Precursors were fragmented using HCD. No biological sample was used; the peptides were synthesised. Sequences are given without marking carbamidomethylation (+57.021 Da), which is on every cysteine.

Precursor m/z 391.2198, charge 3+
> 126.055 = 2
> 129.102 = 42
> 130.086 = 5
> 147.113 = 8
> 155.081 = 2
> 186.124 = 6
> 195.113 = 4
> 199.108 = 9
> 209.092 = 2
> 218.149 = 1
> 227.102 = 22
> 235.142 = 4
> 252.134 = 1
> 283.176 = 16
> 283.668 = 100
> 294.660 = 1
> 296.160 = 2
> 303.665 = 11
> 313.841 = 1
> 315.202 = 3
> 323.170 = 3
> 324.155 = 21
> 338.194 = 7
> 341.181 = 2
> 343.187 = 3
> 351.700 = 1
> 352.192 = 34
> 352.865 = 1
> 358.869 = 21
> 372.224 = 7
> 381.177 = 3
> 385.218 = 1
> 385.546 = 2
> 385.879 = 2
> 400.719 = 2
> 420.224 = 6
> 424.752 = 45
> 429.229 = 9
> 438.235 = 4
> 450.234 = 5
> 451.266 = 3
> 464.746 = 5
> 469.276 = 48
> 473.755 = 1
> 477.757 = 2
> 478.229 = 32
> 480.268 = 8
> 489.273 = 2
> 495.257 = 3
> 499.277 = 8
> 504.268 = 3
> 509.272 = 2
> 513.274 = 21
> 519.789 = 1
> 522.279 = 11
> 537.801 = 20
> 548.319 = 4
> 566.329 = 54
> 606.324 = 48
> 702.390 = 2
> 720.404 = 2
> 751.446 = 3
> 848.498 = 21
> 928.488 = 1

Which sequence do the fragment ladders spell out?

The precursor has m/z 391.2198 and charge 3+, which gives a neutral mass of 1170.638 Da.

For the y series, read from the C-terminus and start from water plus a proton (19.018):
y1 147.113: +128.095 = K
y2 218.149: +71.036 = A
y3 315.202: +97.053 = P
y4 372.224: +57.022 = G
y5 469.276: +97.052 = P
y6 566.329: +97.053 = P
y8 751.446: +185.117 = a gap (could be G + K, in either order)
y9 848.498: +97.052 = P
Spacing between the final y ion and MH+: 323.15 = a gap (could be H + W, in either order)

b series, N-terminal residue first, counted from a proton (1.007):
b2 195.113: +194.106 = possibly P + P
b3 324.155: +129.042 = E
b5 478.229: +154.074 = a gap (could be G + P, in either order)
b6 606.324: +128.095 = K

From b 478.229, y 751.446 and the neutral mass: 57.02 = G

Putting the steps together: [194.106 Da]EPGKPPGPAK. This is not a full sequence.

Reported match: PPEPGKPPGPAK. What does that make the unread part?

194.106 = PP (calculated 194.106)
Its calculated mass is 1170.640 Da, and the precursor gives 1170.638.

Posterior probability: 0.99
Annotation: y1 = 147.113, y2 = 218.149, y3 = 315.202, y4 = 372.224, y5 = 469.276, y5^2+ = 235.142, y6 = 566.329, y6^2+ = 283.668, y8 = 751.446, y9 = 848.498, y9^2+ = 424.752, y10^2+ = 489.273, y11^2+ = 537.801, y11^3+ = 358.869, b2 = 195.113, b3 = 324.155, b5 = 478.229, b6 = 606.324, b6^2+ = 303.665, b7^2+ = 352.192, b8^2+ = 400.719, b9^2+ = 429.229, b10^2+ = 477.757, b11^2+ = 513.274, y1-H2O = 129.102, y1-NH3 = 130.086, y10-H2O^2+ = 480.268, b6-H2O^2+ = 294.660, b7-H2O^2+ = 343.187, b9-H2O^2+ = 420.224, b11-H2O^2+ = 504.268, a3 = 296.160, a5 = 450.234, parent-H2O^3+ = 385.218, parent-NH3^3+ = 385.546, int PG = 155.081, int GK = 186.124, int PE-CO = 199.108, int PE-H2O = 209.092, int PE = 227.102, int PPG = 252.134, int PGK = 283.176, int PGPA = 323.170, int PEPG = 381.177, int PEPGK = 509.272, parent-NH3^3+ isotope = 385.879